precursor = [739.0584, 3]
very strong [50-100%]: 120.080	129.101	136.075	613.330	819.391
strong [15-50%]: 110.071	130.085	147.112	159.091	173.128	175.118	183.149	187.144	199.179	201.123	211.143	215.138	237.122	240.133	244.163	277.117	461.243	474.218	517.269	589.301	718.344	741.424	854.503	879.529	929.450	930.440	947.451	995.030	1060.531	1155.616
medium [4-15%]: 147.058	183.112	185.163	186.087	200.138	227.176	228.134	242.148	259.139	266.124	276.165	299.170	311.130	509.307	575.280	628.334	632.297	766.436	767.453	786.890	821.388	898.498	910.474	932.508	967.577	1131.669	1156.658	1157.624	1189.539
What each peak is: 120.080 (imm. F); 175.118 (y1); 240.133 (b2-H2O); 259.139 (y2-NH3); 276.165 (y2); 299.170 (internal INA); 461.243 (y4); 509.307 (internal PIINA); 589.301 (y5); 718.344 (y6); 766.436 (b7); 819.391 (y7); 879.529 (b8); 947.451 (y8); 1060.531 (y9)
Top hit: EKPIINALFEIQTEQGQTR
How sure: almost certain
PTMs: none; Chemical formula: C97H159N27O32; Calculated mass: 2214.1644 Da; Error: -5.0 ppm; Cleavages seen: 10 of 18; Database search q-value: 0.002; Stretches of unproven order: E1-A7, F9-E10, G16-Q17

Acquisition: Enzyme: trypsin. MS2 spectra: HCD, acquired on Orbitrap Exploris 480.